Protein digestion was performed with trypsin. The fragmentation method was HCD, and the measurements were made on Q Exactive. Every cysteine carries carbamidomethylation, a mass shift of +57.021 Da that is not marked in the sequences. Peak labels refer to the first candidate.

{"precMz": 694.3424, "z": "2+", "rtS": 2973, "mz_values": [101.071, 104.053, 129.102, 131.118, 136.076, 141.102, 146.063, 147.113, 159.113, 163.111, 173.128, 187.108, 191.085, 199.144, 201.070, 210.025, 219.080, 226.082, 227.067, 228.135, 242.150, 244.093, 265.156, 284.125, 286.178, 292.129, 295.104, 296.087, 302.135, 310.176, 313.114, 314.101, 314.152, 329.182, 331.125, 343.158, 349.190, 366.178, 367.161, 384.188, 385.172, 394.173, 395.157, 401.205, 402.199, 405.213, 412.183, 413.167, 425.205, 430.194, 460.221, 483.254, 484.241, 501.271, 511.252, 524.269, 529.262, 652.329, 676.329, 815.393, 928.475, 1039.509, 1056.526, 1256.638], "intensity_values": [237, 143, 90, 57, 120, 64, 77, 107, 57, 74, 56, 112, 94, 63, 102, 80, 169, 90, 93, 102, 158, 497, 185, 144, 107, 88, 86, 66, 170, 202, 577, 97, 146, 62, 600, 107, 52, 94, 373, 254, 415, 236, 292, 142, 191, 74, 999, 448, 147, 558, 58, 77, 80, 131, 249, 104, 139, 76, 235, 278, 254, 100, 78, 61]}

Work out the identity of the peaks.
147.113 = y1, 310.176 = y2, 425.205 = y3, 524.269 = y4, 652.329 = y5, 815.393 = y6, 928.475 = y7, 1056.526 = y8, 1256.638 = y10, 219.080 = b2, 460.221 = b4, 129.102 = y1-H2O, 1039.509 = y8-NH3, 201.070 = b2-H2O, 314.152 = b3-H2O, 191.085 = a2, 101.071 = immonium Q, 104.053 = immonium M, 136.076 = immonium Y

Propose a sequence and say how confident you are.
MSLQLYQVDYK
Confidence in the match: fairly confident, 90%

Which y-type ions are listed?
y1, y2, y3, y4, y5, y6, y7, y8 and y10.

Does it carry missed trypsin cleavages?
Count: 0.

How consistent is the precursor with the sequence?
Taking 694.3499 as the calculated m/z, the error equals -10.9 ppm.